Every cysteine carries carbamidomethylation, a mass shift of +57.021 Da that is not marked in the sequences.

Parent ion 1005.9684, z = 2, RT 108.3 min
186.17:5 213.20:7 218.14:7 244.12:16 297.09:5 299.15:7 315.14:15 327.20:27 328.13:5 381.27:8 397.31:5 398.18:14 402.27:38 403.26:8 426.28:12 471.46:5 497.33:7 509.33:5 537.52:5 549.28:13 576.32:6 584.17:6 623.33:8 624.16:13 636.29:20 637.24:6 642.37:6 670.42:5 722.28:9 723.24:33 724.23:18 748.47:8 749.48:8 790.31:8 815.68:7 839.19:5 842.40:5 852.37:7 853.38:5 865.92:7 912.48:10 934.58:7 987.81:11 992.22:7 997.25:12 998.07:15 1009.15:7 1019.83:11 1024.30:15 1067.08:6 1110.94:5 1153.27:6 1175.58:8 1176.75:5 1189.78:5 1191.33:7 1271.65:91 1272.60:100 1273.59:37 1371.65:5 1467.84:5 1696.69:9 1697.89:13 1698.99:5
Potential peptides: {"QDAPDNVPMMYLSFPSAK": "99%"}
PTMs: none | Elemental formula: C89H135N21O28S2 | Calculated mass: 2009.9227 Da | Error: -0.2 ppm | Matched intensity: 42% | Cleavages seen: 8 of 17 | From protein: Inactive all-trans-retinol 13,14-reductase (retsatl, B0S6C5) | Organism: Danio rerio | Stretches of unproven order: Q1-D2, P4-V7, P8-M10, Y11-L12, P15-S16, A17-K18
Annotated peaks: 1271.65 [y11], 402.27 [y4], 723.24 [b7-NH3], 636.29 [y6], 724.23 [b7-NH3 13C], 244.12 [b2], 315.14 [b3], 549.28 [y5], 624.16 [b6-NH3], 997.25 [prec-H2O^2], 912.48 [y8], 1696.69 [y15], 722.28 [b7-H2O], 403.26 [y4 13C], 623.33 [b6-H2O], 218.14 [y2], 637.24 [y6 13C], 297.09 [b3-H2O], 509.33 [b5-H2O], 1467.84 [y13-NH3]

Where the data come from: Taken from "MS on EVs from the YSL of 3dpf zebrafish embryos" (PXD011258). The origin of the sample is Danio rerio. Sample details: material: extracellular vesicles. Digestion: trypsin. The peptide ions were fragmented by HCD; the mass spectrometer was LTQ Orbitrap. The fragment scans are low resolution (about ±0.5 m/z).